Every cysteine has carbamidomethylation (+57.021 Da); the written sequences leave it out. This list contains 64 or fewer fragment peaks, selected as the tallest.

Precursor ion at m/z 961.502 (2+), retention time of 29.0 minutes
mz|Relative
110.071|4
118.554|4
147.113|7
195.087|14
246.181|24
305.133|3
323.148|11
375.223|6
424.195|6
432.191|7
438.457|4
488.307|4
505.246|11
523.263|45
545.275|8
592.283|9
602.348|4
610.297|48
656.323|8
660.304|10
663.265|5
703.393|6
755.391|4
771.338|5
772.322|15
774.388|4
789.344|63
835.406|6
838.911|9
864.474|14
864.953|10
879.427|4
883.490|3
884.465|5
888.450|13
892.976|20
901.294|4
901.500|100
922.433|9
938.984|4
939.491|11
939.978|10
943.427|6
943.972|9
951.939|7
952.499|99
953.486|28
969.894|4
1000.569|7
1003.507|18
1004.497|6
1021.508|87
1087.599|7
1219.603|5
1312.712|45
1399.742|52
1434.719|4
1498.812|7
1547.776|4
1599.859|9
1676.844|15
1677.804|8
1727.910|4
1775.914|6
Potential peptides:
* HGQTVSPQSVPTTNLEVK	0.99
Modified residues: none | Calculated mass: 1920.9905 Da | Matched intensity: 77% | Observed mass: 1920.989 Da | Order not fixed by the main ion series: P7-Q8, P11-T12
Peak identities: y1 +K at 147.113, y2 +V at 246.181, y3 +E at 375.223, y4 +L at 488.307, y5 +N at 602.348, y6 +T at 703.393, y8 +PT at 901.500, y9 +V at 1000.569, y10 +S at 1087.599, y12 +PQ at 1312.712, y13 +S at 1399.742, y14 +V at 1498.812, y15 +T at 1599.859, y16 +Q at 1727.910, y16^2 at 864.474, y17^2 +G at 892.976, b2 +HG at 195.087, b3 +Q at 323.148, b4 +T at 424.195, b5 +V at 523.263, b6 +S at 610.297, b8 +PQ at 835.406, b9 +S at 922.433, b10 +V at 1021.508, b12 +PT at 1219.603, b14 +TN at 1434.719, b15 +L at 1547.776, b15^2 at 774.388, b16 +E at 1676.844, b16^2 at 838.911, b17 +V at 1775.914, b17^2 at 888.450, y8-H2O at 883.490, y8-NH3 at 884.465, b3-H2O at 305.133, b5-H2O at 505.246, b6-H2O at 592.283, b10-H2O at 1003.507, b10-NH3 at 1004.497, p-H2O^2 at 952.499, PTTNLE internal at 656.323, immonium H at 110.071

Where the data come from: Conditions of this sample: run type: standard. MS/MS fragmentation: HCD. These are synthetic peptides, not a digest.